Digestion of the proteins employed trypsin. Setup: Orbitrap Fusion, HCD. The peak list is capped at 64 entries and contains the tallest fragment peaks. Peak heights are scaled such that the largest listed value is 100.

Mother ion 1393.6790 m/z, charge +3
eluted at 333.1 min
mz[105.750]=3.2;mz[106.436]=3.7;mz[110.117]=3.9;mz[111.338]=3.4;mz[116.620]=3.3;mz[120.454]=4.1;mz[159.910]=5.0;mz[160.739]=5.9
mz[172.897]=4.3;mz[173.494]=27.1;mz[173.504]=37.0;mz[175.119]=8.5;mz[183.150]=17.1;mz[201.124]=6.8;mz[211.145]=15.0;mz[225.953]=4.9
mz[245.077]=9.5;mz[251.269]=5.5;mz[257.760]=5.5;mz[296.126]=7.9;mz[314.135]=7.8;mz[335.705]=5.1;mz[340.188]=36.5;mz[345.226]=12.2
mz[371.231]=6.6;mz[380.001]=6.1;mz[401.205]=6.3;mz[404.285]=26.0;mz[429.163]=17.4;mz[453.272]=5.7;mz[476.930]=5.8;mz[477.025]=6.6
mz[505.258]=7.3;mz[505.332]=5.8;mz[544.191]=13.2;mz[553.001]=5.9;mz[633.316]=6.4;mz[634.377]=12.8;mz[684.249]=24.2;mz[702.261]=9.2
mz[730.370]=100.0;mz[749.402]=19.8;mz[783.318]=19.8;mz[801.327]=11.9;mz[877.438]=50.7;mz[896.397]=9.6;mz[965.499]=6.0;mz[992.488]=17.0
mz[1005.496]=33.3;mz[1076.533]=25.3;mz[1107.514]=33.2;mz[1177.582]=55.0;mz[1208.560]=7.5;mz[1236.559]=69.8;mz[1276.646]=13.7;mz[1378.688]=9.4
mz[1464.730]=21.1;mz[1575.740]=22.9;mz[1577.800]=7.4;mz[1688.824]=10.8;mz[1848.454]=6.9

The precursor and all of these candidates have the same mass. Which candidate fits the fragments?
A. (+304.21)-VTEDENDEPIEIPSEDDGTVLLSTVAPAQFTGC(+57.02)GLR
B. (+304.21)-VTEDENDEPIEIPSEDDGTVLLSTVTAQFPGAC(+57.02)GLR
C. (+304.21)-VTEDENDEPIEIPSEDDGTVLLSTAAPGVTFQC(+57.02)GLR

Selected: B, (+304.21)-VTEDENDEPIEIPSEDDGTVLLSTVTAQFPGAC(+57.02)GLR. For the b and y ions, the match counts are 16 for A, 20 for B and 16 for C.

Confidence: very high
Ions assigned: 175.119 (y(1)); 183.150 (internal PI-CO); 201.124 (internal TV); 211.145 (internal PI); 245.077 (internal ED); 296.126 (internal PSE-H2O); 314.135 (internal PSE); 340.188 (internal EPI); 345.226 (y(3)); 371.231 (internal GTVL); 404.285 (b(1)); 429.163 (internal PSED); 453.272 (internal PIEI); 505.258 (y(4)); 505.332 (b(2)); 544.191 (internal PSEDD); 633.316 (y(6)); 634.377 (b(3)); 730.370 (y(7)); 749.402 (b(4)); 877.438 (y(8)); 992.488 (b(6)); 1005.496 (y(9)); 1076.533 (y(10)); 1107.514 (b(7)); 1177.582 (y(11)); 1208.560 (a(8)); 1236.559 (b(8)); 1276.646 (y(12)); 1464.730 (y(14)); 1575.740 (b(11)); 1688.824 (b(12))